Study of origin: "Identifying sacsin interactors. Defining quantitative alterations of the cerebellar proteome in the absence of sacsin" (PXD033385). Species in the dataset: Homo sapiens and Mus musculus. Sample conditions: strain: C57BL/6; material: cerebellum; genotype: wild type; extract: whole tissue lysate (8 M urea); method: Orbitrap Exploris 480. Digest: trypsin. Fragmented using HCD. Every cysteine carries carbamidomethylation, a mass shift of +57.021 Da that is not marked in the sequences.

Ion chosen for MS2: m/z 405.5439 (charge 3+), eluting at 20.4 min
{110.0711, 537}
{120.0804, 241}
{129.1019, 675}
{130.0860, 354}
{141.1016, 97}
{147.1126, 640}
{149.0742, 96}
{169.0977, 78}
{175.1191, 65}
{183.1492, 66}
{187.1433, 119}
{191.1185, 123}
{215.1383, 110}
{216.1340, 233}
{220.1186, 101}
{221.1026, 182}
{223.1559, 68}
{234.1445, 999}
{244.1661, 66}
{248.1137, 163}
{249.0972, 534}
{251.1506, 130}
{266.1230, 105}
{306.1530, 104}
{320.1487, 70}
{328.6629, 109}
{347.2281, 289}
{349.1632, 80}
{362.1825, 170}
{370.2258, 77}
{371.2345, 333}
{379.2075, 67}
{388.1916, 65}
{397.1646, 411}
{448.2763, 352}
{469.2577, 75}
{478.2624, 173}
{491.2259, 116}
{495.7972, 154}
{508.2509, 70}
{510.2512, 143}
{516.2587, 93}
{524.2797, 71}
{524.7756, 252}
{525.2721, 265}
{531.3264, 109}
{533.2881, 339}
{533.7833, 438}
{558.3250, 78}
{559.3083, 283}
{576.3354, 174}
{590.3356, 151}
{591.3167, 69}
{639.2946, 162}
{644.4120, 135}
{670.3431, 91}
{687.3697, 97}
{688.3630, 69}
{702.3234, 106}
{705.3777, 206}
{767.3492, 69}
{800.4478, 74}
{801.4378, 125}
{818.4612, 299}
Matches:
#1 MQHLEQTLSK	0.99
Modifications: none; Elemental formula: C51H87N15O17S; Calculated monoisotopic mass: 1213.6125 Da; Error: -2.2 ppm; Intensity explained: 64%; Backbone bonds with an ion: 8 of 9; Neutral mass: 1213.610 Da; Order taken from the database: M1-Q2
Identified fragments:
110.0711	imm. H
129.1019	y1-18
130.0860	y1-17
147.1126	y1
187.1433	internal TL-28
215.1383	internal TL
216.1340	y2-18
223.1559	internal HL-28
234.1445	y2
251.1506	internal HL
266.1230	internal QH
320.1487	b5^2
347.2281	y3
379.2075	internal QHL
397.1646	b3
448.2763	y4
469.2577	y8-18^2
478.2624	y8^2
508.2509	internal QHLE
510.2512	b4
533.2881	y9-18^2
533.7833	y9-17^2
558.3250	y5-18
559.3083	y5-17
576.3354	y5
639.2946	b5
687.3697	y6-18
705.3777	y6
767.3492	b6
800.4478	y7-18
801.4378	y7-17
818.4612	y7